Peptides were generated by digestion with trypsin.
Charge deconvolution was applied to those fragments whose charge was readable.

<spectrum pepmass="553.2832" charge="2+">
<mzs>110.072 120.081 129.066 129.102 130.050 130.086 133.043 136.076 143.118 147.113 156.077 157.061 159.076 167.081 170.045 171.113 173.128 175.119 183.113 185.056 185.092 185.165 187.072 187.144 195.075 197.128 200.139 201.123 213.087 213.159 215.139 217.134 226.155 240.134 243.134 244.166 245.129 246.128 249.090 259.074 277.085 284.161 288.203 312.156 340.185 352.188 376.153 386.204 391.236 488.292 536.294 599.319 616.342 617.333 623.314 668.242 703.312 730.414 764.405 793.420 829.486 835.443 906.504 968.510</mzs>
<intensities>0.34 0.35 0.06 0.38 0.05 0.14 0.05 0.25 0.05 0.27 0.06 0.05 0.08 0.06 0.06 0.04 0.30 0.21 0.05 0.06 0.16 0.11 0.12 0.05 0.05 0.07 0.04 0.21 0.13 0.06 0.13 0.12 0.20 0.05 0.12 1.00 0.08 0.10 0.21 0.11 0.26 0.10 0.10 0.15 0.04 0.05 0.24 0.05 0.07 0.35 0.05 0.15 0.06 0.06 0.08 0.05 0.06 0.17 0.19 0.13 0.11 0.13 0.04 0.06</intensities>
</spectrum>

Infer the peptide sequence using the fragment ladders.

The neutral mass of the precursor (m/z 553.2832, 2+) is 1104.552 Da.

Series: y; read from: C-terminus; start: water plus a proton (19.018):
y1 147.113: +128.095 = K
y2 244.166: +97.053 = P
y3 391.236: +147.070 = F
y4 488.292: +97.056 = P
y5 617.333: +129.041 = E
y6 730.414: +113.081 = L/I
y7 829.486: +99.072 = V
From the last y ion to the whole peptide (MH+): 276.07 = maybe E + M(+15.99); order not shown

The b ladder begins at 1.007 (a proton) and is read from the N-terminus:
b2 277.085: +276.078 = maybe E + M(+15.99); order not shown
b3 376.153: +99.068 = V

What the steps support is <gap 276.078>VLEPFPK; they leave the rest open. Each L may be isoleucine.

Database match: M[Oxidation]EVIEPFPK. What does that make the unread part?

276.078 = M[Oxidation]E (calculated 276.078)
Total: 1104.553 Da calculated, 1104.552 Da from the precursor.

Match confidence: 99%
Fragment assignments: {"120.081": "F immonium", "129.102": "y(1)-H2O+", "130.086": "y(1)-NH3+", "147.113": "y(1)+", "213.087": "b(2)-CH4SO+", "226.155": "y(2)-H2O+", "244.166": "y(2)+", "249.090": "a(2)+", "259.074": "b(2)-H2O+", "277.085": "b(2)+", "312.156": "b(3)-CH4SO+", "340.185": "int(IEP)", "376.153": "b(3)+", "391.236": "y(3)+", "488.292": "y(4)+", "599.319": "y(5)-H2O+", "617.333": "y(5)+", "730.414": "y(6)+", "829.486": "y(7)+"}